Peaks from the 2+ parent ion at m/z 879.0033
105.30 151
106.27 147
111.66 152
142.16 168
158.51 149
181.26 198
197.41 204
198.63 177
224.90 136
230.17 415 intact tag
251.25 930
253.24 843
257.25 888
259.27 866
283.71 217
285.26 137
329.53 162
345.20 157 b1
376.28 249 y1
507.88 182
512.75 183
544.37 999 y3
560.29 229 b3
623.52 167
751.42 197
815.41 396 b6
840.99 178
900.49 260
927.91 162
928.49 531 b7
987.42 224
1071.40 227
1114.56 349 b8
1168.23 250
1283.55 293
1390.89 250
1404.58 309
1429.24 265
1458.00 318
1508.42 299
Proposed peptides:
- (tmt)-DQSGPTIWVPAK(tmt) 99%
Formula: C75[13C]8H131N17[15N]2O22
Explained intensity: 26%
Cleavages seen: 7 of 11
Protein match: Disks large protein 1 (MGAL_10B041582, A0A8B6ENN7)
Measured neutral mass: 1755.992 Da
Residues whose order the peaks leave open: Q2-S3, G4-T6, P10-A11

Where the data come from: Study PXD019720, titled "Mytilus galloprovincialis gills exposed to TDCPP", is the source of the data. The biological material was derived from Mytilus galloprovincialis. Conditions of this sample: run type: fraction series; material: gills; mixed conditions: control, solvent control (acetone) and TDCPP 10 µg/L at 7 and 28 days; extract: high pH reversed-phase peptide fraction; fraction: fraction 6. The protease used was trypsin. These spectra were measured on LTQ Orbitrap Elite.